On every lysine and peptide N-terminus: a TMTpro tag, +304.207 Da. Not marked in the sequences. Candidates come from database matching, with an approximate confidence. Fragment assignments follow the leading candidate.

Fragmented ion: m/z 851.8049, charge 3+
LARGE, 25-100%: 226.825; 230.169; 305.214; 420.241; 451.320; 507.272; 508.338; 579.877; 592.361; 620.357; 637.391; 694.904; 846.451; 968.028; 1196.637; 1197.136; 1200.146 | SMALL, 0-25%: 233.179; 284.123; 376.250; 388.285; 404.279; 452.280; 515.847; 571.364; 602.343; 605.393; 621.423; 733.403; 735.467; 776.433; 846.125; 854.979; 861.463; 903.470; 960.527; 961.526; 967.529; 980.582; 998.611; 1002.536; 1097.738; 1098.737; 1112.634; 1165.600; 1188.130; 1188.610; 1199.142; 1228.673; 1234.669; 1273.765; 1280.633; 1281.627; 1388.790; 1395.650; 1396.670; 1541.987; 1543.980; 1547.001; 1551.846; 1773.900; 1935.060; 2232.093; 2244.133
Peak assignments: 451.320: y1 +K, 515.847: y3++ +FK, 579.877: y4++ +Q, 1273.765: y5 +D, 637.391: y5++, 1388.790: y6 +N(+0.98), 694.904: y6++, 776.433: y7++ +Y, 967.529: y11++, 420.241: b1 +D, 507.272: b2 +S, 620.357: b3 +L, 846.451: b5 +PE, 903.470: b6 +G, 1002.536: b7 +V, 1165.600: b8 +Y, 1280.633: b9 +N(+0.98), 1395.650: b10 +D, 571.364: y4-NH3++, 602.343: b3-H2O, 592.361: a3, 846.125: parent-NH3+++, 284.123: internal-PEG, 305.214: tag ion, 968.028: y11++ M+1, 1281.627: b9 M+1
Best hit: DSLPEGVYN(+0.98)DQFKK
Estimated confidence: secure, 99%
Modifications: deamidation on N9
Cleavages seen: 11 of 13

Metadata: Digested with trypsin. Data acquired on Orbitrap Fusion Lumos.